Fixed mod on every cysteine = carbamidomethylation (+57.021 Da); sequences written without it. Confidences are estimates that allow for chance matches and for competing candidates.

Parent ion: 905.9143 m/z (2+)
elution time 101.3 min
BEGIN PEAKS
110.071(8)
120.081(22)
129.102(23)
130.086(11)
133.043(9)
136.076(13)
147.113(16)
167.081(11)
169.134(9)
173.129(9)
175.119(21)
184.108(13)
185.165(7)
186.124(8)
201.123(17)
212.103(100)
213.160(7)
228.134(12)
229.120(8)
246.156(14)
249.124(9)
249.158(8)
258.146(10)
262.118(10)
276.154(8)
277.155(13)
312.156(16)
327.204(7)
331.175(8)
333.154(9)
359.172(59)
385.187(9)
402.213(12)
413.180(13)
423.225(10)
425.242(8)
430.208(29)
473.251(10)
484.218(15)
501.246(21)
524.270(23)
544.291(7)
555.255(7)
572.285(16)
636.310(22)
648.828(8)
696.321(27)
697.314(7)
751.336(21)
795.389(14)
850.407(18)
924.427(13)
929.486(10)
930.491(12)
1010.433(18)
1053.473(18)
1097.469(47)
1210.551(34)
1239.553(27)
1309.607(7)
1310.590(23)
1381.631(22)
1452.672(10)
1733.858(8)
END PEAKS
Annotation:
120.081 → immonium F
129.102 → y1-H2O
130.086 → y1-NH3
147.113 → y1
184.108 → a2
201.123 → internal EV-CO
212.103 → b2
229.120 → internal EV
249.124 → internal TF
258.146 → y2-H2O
262.118 → internal NF
276.154 → y2
331.175 → a3
333.154 → internal NFA
359.172 → b3
402.213 → a4
413.180 → b4-NH3
423.225 → y3
430.208 → b4
473.251 → a5
484.218 → b5-NH3
501.246 → b5
524.270 → y4
544.291 → a6
555.255 → b6-NH3
572.285 → b6
696.321 → y6
795.389 → y7
924.427 → y8
1053.473 → y9
1239.553 → y10
1310.590 → y11
1381.631 → y12
1452.672 → y13
Candidate sequences:
  PNFAAAWEEVGDTFEK (confident)
Mods: none
Calculated monoisotopic mass: 1809.8210 Da
Cleavages seen: 13 of 15
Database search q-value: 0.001
Species: Homo sapiens
Stretches of unproven order: P1-N2, G11-D12

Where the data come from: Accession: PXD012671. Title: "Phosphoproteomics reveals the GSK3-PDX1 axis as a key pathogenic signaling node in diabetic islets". The study's record names Homo sapiens and Mus musculus. Sample conditions: material: pancreatic islets. The enzyme used for digestion was trypsin. Fragment spectra were generated by HCD and measured on Q Exactive.